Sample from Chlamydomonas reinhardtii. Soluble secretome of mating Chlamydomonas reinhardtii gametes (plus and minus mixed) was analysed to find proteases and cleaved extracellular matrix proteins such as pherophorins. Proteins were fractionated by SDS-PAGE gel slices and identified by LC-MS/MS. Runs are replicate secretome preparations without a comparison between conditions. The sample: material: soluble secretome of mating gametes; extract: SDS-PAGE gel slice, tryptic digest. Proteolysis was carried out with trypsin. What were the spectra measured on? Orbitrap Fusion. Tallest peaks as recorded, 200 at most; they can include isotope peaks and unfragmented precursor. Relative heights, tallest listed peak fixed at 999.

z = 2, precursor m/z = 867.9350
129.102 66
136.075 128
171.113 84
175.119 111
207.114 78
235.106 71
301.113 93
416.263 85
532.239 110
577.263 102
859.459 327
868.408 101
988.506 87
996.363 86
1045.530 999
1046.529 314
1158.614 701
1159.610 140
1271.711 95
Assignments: y1 +R = 175.12; y3 +QL = 416.26; y7 = 859.46; y8 +E = 988.51; y9 +G = 1045.53; y10 +L = 1158.61; y11 +L = 1271.71; b2 +YA = 235.11; b5 +DNL = 577.26; a2 = 207.11; internal LG = 171.11; internal ADN = 301.11; immonium Y = 136.08; y9 13C = 1046.53; y10 13C = 1159.61
Top candidate: YADNLLGESLQDQLR, 99%
Formula: C74H119N21O27
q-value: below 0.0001
Organism: Chlamydomonas reinhardtii
Stretches of unproven order: Y1-A2, D3-N4, S9-D12, Q13-L14